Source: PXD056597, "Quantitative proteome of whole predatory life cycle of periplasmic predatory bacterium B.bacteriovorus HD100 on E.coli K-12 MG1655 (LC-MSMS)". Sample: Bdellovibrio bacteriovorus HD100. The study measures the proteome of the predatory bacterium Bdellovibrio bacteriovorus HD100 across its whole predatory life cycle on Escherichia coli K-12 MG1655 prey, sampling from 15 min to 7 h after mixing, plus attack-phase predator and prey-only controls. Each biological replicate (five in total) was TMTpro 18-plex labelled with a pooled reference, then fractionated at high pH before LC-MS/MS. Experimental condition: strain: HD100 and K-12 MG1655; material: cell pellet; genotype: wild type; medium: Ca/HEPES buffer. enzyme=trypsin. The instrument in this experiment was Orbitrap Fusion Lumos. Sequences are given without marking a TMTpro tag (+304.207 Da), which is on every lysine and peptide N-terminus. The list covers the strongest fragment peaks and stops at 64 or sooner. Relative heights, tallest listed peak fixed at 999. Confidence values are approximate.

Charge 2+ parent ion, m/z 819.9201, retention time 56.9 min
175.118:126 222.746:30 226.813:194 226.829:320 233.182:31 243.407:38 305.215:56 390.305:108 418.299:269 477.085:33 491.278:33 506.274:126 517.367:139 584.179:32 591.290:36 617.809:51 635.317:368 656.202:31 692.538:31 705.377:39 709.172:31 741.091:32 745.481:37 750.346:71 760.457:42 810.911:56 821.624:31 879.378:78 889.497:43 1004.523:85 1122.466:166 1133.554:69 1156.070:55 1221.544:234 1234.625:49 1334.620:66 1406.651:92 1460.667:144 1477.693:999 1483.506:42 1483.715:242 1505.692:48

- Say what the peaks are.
  175.118	y1 +R
506.274	y4 +TMV
635.317	y5 +E
750.346	y6 +D
879.378	y7 +E
1122.466	y10 +GGE
1221.544	y11 +V
418.299	b1 +L
517.367	b2 +V
760.457	b5 +GGE
889.497	b6 +E
1004.523	b7 +D
1133.554	b8 +E
1234.625	b9 +T
390.305	a1
810.911	prec-H2O++
305.215	intact tag

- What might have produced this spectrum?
  LVGGEEDETMVR
Match probability: 0.99

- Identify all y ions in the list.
  y1, y4, y5, y6, y7, y10 and y11.

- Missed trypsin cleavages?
  None present.

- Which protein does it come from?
  Uncharacterized protein (Bd3541, Q6MHK0), residues 89 to 100.